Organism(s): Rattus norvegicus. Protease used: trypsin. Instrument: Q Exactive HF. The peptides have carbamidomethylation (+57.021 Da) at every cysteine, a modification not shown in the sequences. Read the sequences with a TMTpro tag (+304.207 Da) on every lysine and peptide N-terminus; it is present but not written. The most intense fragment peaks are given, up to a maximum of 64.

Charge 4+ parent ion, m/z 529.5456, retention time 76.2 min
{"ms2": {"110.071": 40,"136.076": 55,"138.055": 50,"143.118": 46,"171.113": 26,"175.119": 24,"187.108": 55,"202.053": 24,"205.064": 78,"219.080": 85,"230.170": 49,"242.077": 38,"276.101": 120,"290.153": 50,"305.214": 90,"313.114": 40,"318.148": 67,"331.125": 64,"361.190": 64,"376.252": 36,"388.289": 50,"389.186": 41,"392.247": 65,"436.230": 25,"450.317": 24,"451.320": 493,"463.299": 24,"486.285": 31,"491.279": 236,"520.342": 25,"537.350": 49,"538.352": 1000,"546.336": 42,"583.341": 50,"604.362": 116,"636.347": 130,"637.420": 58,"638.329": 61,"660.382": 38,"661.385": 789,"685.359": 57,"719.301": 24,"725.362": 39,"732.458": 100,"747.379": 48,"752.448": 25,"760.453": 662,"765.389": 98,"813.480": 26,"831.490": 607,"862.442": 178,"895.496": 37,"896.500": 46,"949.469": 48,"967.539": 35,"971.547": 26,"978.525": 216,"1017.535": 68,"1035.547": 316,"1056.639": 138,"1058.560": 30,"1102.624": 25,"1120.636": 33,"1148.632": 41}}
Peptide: ADIGVAM(ox)GIAGSDVSK (0.99)
Modifications: oxidation on M7 | Matched intensity: 76% | Bonds covered: 14 of 15 | Species: Rattus norvegicus | Residues whose order the peaks leave open: G11-S12
What each peak is: 451.320 -> y1, 538.352 -> y2, 637.420 -> y3, 752.448 -> y4, 896.500 -> y6, 967.539 -> y7, 376.252 -> b1, 491.279 -> b2, 604.362 -> b3, 661.385 -> b4, 760.453 -> b5, 831.490 -> b6, 978.525 -> b7, 1035.547 -> b8, 1148.632 -> b9, 520.342 -> y2-H2O, 813.480 -> b6-H2O, 971.547 -> b8-CH4SO, 1017.535 -> b8-H2O, 732.458 -> a5, 1120.636 -> a9, 143.118 -> int. IG-CO, 171.113 -> int. IG, 187.108 -> int. VS, 205.064 -> int. M(ox)G, 219.080 -> int. AM(ox), 276.101 -> int. AM(ox)G, 318.148 -> int. VAM(ox), 331.125 -> int. AGSD, 389.186 -> int. AM(ox)GI, 305.214 -> tag ion